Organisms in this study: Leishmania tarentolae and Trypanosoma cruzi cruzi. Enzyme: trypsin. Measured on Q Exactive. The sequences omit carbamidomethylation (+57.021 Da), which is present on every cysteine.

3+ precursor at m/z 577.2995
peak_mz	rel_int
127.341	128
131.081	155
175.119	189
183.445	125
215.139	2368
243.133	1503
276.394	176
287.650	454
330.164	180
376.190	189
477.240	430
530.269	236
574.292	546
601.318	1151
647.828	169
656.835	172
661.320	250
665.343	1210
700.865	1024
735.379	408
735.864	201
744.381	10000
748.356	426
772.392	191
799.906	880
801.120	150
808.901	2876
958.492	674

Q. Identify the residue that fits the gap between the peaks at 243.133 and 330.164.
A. The gap amounts to 87.031; the matching residue is serine (S) at residue mass 87.032.

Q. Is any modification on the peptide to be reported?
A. No, none.

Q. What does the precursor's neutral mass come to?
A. Result 1728.877 Da; calc: (m/z − 1.00728) × 3.

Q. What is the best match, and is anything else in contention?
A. LESAQSRPISSPTGSGR
Probability correct: 99%

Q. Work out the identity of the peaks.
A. y1+ = 175.12, a2+ = 215.14, b2+ = 243.13, y6++ = 287.65, b3+ = 330.16, y4+ = 376.19, y5+ = 477.24, y6+ = 574.29, y12++ = 601.32, y13-NH3++ = 656.84, y7+ = 661.32, y13++ = 665.34, y14++ = 700.87, y15-H2O++ = 735.38, y15-NH3++ = 735.86, y15++ = 744.38, y8+ = 748.36, b7+ = 772.39, y16++ = 808.90, y10+ = 958.49

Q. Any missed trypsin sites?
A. No missed cleavages.

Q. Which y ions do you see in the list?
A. y1, y4, y5, y6, y7, y8, y10, y12, y13, y14, y15 and y16.

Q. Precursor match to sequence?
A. The m/z calculates to 577.2991, so the error is +0.7 ppm.

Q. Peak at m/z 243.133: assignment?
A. That's b2+ at m/z 243.133, in other words the first 2 residues (LE), charge 1+.